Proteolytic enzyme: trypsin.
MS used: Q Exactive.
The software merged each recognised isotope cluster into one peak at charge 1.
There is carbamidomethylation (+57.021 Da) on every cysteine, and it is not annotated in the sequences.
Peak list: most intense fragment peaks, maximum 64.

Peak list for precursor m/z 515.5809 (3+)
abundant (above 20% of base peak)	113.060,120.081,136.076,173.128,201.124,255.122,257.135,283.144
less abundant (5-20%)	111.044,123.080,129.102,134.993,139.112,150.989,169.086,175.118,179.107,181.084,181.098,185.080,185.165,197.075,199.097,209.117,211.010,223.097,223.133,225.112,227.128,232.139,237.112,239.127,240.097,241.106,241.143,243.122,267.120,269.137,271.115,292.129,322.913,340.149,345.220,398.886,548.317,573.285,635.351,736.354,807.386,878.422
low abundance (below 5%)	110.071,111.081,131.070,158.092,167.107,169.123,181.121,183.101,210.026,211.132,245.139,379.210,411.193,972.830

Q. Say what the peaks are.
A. y1 at 175.118, y2 at 232.139, y3 at 379.210, y5 at 573.285, y6 at 736.354, y7 at 807.386, y8 at 878.422, y1-NH3 at 158.092, a2 at 283.144, internal-AYG at 292.129, imm. H at 110.071, imm. F at 120.081, imm. Y at 136.076

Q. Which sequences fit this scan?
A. FYQEVAAYGHFGR [99%]

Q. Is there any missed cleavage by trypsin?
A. No site was missed.

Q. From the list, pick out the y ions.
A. y1, y2, y3, y5, y6, y7 and y8.

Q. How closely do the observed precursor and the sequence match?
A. Calculated m/z 515.5809 implies an error of 0.0 ppm.